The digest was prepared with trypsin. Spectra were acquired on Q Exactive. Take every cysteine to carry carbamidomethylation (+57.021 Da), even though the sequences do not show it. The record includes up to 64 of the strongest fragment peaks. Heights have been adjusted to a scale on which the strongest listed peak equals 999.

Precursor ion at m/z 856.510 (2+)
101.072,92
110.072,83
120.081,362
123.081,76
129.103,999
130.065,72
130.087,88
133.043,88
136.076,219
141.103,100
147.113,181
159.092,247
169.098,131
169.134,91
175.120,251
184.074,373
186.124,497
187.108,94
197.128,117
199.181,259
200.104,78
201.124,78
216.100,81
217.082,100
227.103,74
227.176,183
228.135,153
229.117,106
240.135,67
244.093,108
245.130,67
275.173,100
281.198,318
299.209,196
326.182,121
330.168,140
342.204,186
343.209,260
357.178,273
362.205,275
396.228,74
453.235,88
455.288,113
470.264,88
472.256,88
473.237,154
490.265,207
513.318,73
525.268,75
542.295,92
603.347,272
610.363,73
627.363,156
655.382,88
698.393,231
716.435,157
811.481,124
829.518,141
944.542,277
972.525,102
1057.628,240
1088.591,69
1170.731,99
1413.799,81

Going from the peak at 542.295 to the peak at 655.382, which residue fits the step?
They sit 113.087 apart, and that matches leucine or isoleucine (L/I) (residue mass 113.084).

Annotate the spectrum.
147.113,y1 +K
275.173,y3 +GA
362.205,y4 +S
490.265,y5 +Q
603.347,y6 +I
716.435,y7 +I
829.518,y8 +I
944.542,y9 +D
1057.628,y10 +I
1413.799,y13 +NEL
186.124,b2 +GK
299.209,b3 +L
542.295,b5 +NE
655.382,b6 +L
129.103,y1-H2O
130.087,y1-NH3
201.124,y2-NH3
472.256,y5-H2O
473.237,y5-NH3
698.393,y13-H2O²⁺
169.098,b2-NH3
281.198,b3-H2O
396.228,b4-NH3
525.268,b5-NH3
216.100,int(SGA)
342.204,int(LID)
357.178,int(LNE)
455.288,int(LIDI)
470.264,int(LNEL)
101.072,imm. Q

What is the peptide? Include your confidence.
- GKLNELIDIIIQSGAK [0.90]

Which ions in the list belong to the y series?
y1, y3, y4, y5, y6, y7, y8, y9, y10 and y13.

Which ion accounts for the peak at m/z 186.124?
m/z 186.124 represents b2, namely the first 2 residues (GK), charge 1+.